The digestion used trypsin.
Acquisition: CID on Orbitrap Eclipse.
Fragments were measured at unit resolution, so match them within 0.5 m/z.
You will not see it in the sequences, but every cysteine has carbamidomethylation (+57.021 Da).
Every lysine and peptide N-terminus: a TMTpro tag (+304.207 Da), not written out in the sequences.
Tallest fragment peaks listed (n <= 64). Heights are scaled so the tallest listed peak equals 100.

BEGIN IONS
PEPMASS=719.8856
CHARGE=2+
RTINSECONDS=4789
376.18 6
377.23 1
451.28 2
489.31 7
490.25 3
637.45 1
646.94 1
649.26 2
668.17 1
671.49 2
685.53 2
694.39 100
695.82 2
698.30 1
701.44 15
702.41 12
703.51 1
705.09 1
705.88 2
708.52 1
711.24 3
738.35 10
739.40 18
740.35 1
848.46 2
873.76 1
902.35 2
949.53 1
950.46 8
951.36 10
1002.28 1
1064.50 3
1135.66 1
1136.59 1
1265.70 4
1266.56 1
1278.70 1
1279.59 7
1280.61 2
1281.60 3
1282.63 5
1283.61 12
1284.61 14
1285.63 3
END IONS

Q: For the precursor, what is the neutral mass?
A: (m/z − 1.00728) × 2 = 1437.757 Da.

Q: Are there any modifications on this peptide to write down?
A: None.

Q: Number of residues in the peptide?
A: 9 residues.

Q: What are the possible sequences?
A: AIPDFTWER
Estimated confidence: very high

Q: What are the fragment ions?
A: {"701.44": "b4", "738.35": "y5", "950.46": "y7", "489.31": "b2", "376.18": "b1", "490.25": "y3", "848.46": "b5", "949.53": "b6", "377.23": "b1 isotope"}

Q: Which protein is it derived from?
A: S-adenosylmethionine synthase (metK, A0A291Q450), residues 381 to 389.